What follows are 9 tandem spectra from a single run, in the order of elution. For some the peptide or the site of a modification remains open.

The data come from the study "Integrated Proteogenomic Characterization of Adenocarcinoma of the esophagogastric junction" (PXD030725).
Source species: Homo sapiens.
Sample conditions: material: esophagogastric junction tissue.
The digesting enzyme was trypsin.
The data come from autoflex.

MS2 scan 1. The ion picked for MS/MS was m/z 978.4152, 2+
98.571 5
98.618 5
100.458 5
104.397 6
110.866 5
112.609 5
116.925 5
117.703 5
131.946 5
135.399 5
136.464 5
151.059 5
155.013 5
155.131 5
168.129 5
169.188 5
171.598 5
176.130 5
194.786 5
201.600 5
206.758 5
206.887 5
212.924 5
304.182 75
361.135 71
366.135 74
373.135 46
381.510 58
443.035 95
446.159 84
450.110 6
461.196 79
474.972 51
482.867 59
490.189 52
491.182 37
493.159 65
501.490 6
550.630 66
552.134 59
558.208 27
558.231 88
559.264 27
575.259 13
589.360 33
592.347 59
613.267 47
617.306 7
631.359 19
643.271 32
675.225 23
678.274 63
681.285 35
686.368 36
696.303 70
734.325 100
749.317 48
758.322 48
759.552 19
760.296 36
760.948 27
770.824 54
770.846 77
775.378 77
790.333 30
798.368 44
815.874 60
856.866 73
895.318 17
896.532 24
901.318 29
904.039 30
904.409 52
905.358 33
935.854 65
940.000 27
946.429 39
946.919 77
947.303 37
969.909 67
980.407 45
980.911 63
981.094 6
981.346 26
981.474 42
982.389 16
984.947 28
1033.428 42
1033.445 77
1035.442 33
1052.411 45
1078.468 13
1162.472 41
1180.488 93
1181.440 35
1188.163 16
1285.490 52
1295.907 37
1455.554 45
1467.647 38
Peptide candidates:
#1 SSADQSSLM(ox)EESADQAQR (low)
Fragment matches: 734.325 (y13^2); 1180.488 (y10); 775.378 (y7); 1033.445 (y9); 361.135 (b4); 969.909 (p-NH3^2); 493.159 (internal M(ox)EES); 904.409 (y8); 758.322 (b8-H2O); 1052.411 (b10); 798.368 (y14^2); 1162.472 (y10-H2O); 1467.647 (y13); 1181.440 (b11); 905.358 (b9-H2O); 558.208 (b6-H2O); 617.306 (y5)

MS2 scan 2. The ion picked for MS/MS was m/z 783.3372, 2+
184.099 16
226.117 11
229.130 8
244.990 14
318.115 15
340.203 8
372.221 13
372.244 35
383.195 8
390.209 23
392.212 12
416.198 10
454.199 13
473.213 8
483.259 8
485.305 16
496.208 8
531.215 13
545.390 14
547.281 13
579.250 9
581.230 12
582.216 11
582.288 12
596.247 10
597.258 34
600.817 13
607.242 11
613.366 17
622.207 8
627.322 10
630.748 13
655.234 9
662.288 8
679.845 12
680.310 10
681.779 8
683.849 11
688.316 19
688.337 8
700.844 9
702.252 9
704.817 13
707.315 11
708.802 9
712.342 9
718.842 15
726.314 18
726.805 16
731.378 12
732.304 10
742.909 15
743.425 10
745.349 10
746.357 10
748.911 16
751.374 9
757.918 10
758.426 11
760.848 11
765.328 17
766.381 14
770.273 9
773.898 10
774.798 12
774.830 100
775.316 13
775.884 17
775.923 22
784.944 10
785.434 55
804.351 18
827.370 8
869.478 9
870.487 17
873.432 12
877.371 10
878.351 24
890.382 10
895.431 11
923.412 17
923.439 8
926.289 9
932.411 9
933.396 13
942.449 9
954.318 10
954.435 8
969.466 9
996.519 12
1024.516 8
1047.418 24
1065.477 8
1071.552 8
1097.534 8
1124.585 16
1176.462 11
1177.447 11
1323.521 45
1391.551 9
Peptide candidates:
#1 NKFEDEDSDDVPR (very high)
Fragment matches: 774.830 (p-NH3^2); 1323.521 (y11); 1047.418 (y9); 878.351 (b7); 390.209 (b3); 688.316 (y6); 726.314 (y12^2); 226.117 (b2-NH3); 1176.462 (y10); 1391.551 (b12)

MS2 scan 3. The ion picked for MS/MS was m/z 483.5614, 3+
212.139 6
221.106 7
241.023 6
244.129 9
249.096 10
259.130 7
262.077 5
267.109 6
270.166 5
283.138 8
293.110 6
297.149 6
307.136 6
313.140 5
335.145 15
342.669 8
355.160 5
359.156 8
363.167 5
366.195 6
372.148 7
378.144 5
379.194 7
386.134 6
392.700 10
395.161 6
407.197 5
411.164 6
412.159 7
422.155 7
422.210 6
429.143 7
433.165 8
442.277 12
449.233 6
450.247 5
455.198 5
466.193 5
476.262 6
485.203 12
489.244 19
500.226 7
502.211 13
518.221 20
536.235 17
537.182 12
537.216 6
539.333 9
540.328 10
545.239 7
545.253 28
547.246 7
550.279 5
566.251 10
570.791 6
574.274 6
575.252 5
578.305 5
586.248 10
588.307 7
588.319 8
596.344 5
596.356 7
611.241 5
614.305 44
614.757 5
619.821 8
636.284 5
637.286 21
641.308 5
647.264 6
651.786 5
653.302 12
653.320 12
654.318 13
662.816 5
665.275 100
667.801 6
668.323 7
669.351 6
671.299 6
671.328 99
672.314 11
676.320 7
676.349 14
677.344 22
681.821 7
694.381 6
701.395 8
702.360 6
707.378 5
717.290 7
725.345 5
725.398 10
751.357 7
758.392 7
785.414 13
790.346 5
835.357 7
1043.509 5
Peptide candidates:
#1 KDYEEIGPS(-h2o)IC(cam)R (high)
Fragment matches: 665.275 (b5); 671.328 (y6); 614.305 (y5); 518.221 (b4-H2O); 536.235 (b4); 335.145 (y2); 653.320 (y6-H2O); 537.182 (internal DYEE); 244.129 (b2); 500.226 (y4-NH3); 422.155 (internal YEE); 379.194 (a3); 259.130 (y4^2); 647.264 (b5-H2O); 651.786 (y11-H2O^2); 407.197 (b3)

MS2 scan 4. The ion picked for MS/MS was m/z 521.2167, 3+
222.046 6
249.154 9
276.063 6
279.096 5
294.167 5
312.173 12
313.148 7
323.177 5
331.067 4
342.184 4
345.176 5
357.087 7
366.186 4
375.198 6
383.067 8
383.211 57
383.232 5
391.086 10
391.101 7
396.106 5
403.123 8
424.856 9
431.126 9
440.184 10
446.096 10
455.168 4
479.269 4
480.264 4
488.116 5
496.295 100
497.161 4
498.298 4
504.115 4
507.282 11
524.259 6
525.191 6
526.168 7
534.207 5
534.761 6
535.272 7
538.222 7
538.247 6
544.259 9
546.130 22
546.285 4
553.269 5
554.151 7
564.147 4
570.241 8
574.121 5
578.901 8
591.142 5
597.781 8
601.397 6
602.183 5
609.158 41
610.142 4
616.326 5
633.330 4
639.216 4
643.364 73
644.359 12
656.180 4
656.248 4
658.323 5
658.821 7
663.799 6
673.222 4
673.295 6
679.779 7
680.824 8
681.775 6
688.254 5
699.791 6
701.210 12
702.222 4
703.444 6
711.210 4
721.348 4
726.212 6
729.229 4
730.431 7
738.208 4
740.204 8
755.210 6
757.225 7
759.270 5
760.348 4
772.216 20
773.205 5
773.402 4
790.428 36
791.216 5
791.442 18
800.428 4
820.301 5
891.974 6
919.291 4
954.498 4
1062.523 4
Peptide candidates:
#1 W(diox)C(cam)DDYFFIAHR (high)
Fragment matches: 496.295 (y4); 643.364 (y5); 383.211 (y3); 609.158 (b4); 790.428 (y6); 772.216 (b5); 312.173 (y2); 391.086 (internal C(cam)DD); 554.151 (internal C(cam)DDY); 534.761 (y8^2); 276.063 (internal C(cam)D); 591.142 (b4-H2O); 279.096 (internal DY); 366.186 (y3-NH3); 919.291 (b6); 479.269 (y4-NH3); 773.402 (y6-NH3)

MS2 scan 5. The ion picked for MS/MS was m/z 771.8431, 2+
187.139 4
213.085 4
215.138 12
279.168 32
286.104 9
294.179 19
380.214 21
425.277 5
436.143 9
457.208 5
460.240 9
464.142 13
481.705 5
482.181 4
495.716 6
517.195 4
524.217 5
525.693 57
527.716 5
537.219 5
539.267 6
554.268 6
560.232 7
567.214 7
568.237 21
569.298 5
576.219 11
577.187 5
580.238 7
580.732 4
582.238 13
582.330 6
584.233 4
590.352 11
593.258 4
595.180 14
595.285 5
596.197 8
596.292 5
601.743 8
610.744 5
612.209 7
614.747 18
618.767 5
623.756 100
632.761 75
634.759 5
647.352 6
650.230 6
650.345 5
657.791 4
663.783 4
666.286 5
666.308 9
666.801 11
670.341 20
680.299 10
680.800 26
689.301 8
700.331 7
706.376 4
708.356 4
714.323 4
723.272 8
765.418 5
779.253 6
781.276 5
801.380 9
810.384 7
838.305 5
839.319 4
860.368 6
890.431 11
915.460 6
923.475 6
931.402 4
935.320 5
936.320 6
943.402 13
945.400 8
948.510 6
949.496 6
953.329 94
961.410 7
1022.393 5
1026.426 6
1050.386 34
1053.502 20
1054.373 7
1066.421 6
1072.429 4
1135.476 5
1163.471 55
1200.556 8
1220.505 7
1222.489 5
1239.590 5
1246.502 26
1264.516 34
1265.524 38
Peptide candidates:
#1 SSEC(cam)MKDDPITLF (very high)
Fragment matches: 623.756 (b11-H2O^2); 953.329 (b8); 632.761 (b11^2); 525.693 (b9^2); 1163.471 (b10); 1265.524 (b11+i); 1050.386 (b9); 1264.516 (b11); 279.168 (y2); 680.800 (b12-NH3^2); 1246.502 (b11-H2O); 380.214 (y3); 595.180 (b5); 464.142 (b4); 582.238 (b10^2); 215.138 (internal IT); 590.352 (y5); 680.299 (b12-H2O^2); 286.104 (b3-H2O); 723.272 (b6); 689.301 (b12^2); 948.510 (y8); 936.320 (b8-NH3); 838.305 (b7); 425.277 (internal PITL); 1022.393 (a9); 1135.476 (a10); 935.320 (b8-H2O); 1239.590 (y10); 213.085 (internal DP)

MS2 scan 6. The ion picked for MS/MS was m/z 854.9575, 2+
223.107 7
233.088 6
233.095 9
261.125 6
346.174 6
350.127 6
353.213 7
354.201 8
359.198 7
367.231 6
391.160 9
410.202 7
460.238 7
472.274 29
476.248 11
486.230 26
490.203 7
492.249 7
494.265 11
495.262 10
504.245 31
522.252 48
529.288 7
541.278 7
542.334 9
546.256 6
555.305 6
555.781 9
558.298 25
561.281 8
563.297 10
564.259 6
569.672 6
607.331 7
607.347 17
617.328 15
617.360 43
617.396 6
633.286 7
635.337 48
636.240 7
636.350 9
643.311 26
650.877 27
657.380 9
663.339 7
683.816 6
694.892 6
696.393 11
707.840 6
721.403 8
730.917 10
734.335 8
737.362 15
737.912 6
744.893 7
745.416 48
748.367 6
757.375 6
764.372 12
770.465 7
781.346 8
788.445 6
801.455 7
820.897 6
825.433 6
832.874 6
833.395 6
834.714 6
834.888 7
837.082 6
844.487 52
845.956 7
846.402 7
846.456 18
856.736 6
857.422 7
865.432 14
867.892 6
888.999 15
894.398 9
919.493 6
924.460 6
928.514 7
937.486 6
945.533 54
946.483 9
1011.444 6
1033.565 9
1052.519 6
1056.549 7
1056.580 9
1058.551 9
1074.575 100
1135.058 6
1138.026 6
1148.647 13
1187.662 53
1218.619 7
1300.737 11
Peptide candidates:
#1 YSASLIETVQSEIIR (very high)
Fragment matches: 1074.575 (y9); 945.533 (y8); 1187.662 (y10); 844.487 (y7); 522.252 (b5); 745.416 (y6); 635.337 (b6); 617.360 (y5); 504.245 (b5-H2O); 650.877 (y11^2); 846.456 (p-NH3^2); 607.347 (a6); 617.328 (b6-H2O); 865.432 (b8); 764.372 (b7); 1300.737 (y11); 233.095 (b2-H2O); 1056.580 (y9-H2O); 946.483 (b9-H2O); 391.160 (b4-H2O); 721.403 (y13-NH3^2); 845.956 (p-H2O^2); 223.107 (a2); 928.514 (y8-NH3)

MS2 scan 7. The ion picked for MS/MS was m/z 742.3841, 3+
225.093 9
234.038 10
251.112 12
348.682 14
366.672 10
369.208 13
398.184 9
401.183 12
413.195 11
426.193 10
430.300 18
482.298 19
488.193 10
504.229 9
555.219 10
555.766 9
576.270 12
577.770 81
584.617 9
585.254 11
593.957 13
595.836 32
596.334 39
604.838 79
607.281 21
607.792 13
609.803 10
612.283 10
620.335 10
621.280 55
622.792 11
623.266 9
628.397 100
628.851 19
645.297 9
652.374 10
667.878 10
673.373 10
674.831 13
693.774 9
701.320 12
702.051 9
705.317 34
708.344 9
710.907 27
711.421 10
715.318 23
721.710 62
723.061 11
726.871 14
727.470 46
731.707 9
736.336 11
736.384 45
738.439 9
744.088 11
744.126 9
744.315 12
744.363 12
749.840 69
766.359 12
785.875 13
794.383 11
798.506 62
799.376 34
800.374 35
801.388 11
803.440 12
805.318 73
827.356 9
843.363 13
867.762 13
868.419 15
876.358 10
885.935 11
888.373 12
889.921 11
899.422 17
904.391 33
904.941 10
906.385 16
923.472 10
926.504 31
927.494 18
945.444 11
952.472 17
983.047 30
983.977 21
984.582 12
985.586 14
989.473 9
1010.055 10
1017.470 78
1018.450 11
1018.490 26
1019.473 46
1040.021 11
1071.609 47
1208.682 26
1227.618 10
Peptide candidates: none found

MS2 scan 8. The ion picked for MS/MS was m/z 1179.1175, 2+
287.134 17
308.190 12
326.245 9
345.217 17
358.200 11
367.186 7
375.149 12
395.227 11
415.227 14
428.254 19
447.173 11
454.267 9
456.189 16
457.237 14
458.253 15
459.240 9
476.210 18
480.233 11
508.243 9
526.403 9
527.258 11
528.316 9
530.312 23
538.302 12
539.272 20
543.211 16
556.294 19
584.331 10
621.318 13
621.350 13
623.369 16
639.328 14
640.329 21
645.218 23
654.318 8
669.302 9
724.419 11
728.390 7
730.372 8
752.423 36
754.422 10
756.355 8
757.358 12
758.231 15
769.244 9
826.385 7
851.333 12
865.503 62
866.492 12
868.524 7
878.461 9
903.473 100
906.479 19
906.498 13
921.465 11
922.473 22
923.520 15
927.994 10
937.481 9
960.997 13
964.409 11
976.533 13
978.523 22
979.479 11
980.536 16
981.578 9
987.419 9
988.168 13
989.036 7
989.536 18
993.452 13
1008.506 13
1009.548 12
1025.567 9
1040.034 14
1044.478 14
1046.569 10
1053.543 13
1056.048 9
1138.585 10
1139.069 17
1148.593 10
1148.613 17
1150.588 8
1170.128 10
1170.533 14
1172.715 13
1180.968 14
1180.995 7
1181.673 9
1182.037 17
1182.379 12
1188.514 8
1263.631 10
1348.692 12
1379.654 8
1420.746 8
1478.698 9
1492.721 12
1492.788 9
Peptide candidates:
#1 PALEDLLLGSEANLTC(cam)TLTGLR (low)
Fragment matches: 903.473 (y8-H2O); 865.503 (b8); 752.423 (b7); 428.254 (y4-H2O); 476.210 (internal LTC(cam)T); 345.217 (y3); 1148.613 (y10); 639.328 (b6); 621.318 (b6-H2O); 1348.692 (y12); 1009.548 (b10); 1492.721 (y14); 921.465 (y8); 724.419 (a7); 1138.585 (b11); 1170.128 (p-H2O^2); 508.243 (b5-H2O)

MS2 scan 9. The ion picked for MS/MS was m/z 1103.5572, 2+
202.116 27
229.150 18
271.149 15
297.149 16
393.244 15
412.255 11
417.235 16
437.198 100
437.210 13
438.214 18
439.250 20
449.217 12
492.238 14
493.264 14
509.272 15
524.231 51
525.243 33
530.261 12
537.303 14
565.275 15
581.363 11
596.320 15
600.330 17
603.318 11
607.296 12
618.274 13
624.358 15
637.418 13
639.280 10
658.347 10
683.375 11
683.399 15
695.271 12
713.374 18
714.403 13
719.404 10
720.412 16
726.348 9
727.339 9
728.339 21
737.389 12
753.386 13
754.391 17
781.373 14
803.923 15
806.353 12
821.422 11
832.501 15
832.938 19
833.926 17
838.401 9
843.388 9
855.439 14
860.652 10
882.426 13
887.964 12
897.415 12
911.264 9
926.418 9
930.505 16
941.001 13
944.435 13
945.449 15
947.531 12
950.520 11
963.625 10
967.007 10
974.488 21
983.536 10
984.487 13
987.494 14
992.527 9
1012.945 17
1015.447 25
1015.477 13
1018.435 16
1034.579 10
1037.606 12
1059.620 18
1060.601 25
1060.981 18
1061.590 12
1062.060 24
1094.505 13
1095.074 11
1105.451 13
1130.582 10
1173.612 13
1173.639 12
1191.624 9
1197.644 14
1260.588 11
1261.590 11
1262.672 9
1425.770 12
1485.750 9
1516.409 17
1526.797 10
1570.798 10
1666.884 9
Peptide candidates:
#1 EVPLPSNPILMAYGSISPSAY (high)
Fragment matches: 437.198 (y4); 524.231 (y5); 1060.601 (b10); 439.250 (b4); 930.505 (b9-NH3); 509.272 (internal PLPSN); 781.373 (y8); 944.435 (y9); 1015.477 (y10); 737.389 (b7); 947.531 (b9); 1425.770 (b13); 1173.639 (b11-H2O); 926.418 (y9-H2O); 1191.624 (b11); 1262.672 (b12)